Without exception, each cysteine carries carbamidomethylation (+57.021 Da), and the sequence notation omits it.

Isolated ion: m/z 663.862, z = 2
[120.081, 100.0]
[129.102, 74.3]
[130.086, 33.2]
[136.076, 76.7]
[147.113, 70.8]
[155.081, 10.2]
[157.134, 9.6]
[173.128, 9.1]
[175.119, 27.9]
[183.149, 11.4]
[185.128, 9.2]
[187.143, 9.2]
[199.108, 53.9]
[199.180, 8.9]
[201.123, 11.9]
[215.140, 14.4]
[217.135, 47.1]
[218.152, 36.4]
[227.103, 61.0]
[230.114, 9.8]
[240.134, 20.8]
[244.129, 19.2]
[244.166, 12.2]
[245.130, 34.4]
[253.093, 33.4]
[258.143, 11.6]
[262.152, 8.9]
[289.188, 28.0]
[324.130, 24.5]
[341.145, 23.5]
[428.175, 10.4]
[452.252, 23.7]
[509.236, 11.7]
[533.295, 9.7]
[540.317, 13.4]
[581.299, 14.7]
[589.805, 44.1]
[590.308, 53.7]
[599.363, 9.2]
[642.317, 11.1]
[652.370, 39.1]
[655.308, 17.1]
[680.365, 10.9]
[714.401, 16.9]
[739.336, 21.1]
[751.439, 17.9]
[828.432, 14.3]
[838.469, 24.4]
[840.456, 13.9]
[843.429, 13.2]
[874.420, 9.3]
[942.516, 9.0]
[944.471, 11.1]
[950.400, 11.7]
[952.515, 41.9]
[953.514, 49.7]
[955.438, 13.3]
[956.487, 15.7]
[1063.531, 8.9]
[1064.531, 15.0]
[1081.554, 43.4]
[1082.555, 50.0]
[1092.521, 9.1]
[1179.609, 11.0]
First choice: [Carbamyl]-TLIQNAGQSPVR
ID confidence: less likely
What each peak is: 175.12 (y1), 240.13 (b2-H2O), 714.40 (y7), 956.49 (b9), 828.43 (y8), 258.14 (b2)

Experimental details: Sample: Sporothrix sp. Enzyme: trypsin. The fragmentation method was HCD, and the measurements were made on Orbitrap Exploris 480.